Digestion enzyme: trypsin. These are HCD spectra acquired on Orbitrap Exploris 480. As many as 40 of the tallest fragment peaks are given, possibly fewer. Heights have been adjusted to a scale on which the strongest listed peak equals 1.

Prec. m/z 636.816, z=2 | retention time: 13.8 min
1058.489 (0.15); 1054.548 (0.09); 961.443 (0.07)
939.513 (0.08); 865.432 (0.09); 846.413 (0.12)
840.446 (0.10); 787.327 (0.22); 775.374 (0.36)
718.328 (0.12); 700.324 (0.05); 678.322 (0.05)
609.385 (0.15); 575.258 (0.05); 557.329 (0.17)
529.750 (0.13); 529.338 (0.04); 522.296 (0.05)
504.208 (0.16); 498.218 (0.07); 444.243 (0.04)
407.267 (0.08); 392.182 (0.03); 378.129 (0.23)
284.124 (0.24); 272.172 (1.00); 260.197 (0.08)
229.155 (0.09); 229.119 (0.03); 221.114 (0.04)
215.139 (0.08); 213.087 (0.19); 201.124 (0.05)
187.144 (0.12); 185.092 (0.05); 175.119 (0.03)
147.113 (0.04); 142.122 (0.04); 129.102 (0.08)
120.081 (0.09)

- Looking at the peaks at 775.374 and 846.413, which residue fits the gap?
  The gap equals 71.039 and corresponds to alanine (A), which has a residue mass of 71.037.

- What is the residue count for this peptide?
  The peptide is 12 residues long.

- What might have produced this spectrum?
  LTPDAPAGYDPR, 0.99

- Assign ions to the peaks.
  y1+ = 175.12, int PD-CO = 185.09, a2+ = 187.14, int PD = 213.09, b2+ = 215.14, y2+ = 272.17, int PDA = 284.12, int PAGYD = 504.21, y10++ = 529.75, y6+ = 678.32, y7+ = 775.37, y8+ = 846.41, y9+ = 961.44, y10+ = 1058.49

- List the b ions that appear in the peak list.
  b2.